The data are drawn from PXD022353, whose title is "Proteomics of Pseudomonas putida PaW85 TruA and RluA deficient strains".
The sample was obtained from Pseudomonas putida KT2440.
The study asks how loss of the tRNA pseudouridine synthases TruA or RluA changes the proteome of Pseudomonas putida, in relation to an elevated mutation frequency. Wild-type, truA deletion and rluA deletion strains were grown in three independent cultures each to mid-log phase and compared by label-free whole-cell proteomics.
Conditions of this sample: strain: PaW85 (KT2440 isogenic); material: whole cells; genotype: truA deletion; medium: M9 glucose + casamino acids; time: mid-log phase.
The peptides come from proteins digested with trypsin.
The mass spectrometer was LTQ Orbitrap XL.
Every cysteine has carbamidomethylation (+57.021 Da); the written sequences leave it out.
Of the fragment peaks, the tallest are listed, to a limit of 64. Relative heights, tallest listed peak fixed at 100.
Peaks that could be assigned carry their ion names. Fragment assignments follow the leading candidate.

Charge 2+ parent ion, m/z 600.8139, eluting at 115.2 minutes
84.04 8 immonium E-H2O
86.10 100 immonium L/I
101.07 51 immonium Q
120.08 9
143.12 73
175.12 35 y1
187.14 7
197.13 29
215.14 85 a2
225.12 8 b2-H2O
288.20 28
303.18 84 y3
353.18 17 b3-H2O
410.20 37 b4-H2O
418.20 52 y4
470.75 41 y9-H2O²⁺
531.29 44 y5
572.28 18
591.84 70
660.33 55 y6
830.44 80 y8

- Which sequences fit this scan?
  EIQGLELN(+0.98)AGR (confidence 99%)

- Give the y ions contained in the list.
  y1, y3, y4, y5, y6 and y8.